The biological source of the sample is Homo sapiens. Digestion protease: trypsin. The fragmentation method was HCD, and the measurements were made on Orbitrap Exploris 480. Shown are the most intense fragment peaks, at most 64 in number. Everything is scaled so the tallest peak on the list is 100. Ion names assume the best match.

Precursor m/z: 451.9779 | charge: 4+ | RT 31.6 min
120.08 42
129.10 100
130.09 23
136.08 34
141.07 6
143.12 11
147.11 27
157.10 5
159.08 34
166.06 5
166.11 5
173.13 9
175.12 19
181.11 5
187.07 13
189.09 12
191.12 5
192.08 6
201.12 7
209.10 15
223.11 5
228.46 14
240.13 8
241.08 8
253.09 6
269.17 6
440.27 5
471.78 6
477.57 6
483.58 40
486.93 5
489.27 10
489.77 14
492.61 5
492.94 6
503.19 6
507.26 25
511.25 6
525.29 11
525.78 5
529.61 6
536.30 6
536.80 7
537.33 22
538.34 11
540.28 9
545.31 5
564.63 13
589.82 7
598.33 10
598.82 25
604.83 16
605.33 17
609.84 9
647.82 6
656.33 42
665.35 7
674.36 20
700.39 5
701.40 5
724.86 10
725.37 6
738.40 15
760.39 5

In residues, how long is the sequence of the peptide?
It contains 16 residues.

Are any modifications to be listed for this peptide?
None.

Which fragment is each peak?
656.33 -> y(11) 2+, 483.58 -> y(12) 3+, 159.08 -> a(2), 507.26 -> y(13) 3+, 175.12 -> y(1), 605.33 -> y(10) 2+ iso1, 604.83 -> y(10) 2+, 187.07 -> b(2), 724.86 -> y(12) 2+, 540.28 -> y(14) 3+, 536.80 -> y(9) 2+ iso1, 536.30 -> y(9) 2+, 647.82 -> y(11)-NH3 2+, 471.78 -> y(8) 2+, 760.39 -> y(13) 2+

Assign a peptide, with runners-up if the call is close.
DAVAHCHEAERNIALR
Match probability: 99%
Likely interfering peptide: SYHDLSQASLYPHRK, charge 4, m/z 451.23; its peaks: 147.11 -> y(1), 440.27 -> y(3), 503.19 -> b(4), 537.33 -> y(4), 700.39 -> y(5)